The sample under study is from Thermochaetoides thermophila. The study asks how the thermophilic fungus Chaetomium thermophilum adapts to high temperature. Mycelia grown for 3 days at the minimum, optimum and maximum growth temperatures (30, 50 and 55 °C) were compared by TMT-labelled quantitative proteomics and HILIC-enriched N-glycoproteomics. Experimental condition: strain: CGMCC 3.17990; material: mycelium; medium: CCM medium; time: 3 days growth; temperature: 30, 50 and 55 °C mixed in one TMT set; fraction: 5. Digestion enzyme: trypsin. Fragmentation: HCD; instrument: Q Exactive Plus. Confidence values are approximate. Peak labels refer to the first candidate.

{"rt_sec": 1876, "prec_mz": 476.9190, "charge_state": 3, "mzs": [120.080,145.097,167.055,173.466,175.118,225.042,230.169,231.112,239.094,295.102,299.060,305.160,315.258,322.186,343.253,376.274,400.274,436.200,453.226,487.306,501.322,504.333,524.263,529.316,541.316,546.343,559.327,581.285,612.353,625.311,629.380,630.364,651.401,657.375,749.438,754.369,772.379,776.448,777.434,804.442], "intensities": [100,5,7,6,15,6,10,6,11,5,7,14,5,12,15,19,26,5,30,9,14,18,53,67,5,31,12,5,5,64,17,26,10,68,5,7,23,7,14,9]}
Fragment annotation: 175.118 y1; 322.186 y2; 453.226 y3; 524.263 y4; 625.311 y5; 772.379 y6; 343.253 b1; 400.274 b2; 529.316 b3; 657.375 b4; 804.442 b5; 305.160 y2-NH3; 436.200 y3-NH3; 754.369 y6-H2O; 315.258 a1; 501.322 a3; 629.380 a4; 776.448 a5; 120.080 imm. F; 230.169 tag ion
Best hit: [TMT6plex]-IGEQFTAMFR [almost certain]
Monoisotopic mass: 1427.7434 Da
Precursor error: -5.8 ppm
Bonds covered: 9 of 9
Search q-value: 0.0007
From protein: Tubulin beta chain (CTHT_0041050, G0SA54)
Taxon: Chaetomium thermophilum
Neutral mass: 1427.735 Da
Order not shown by the fragments: none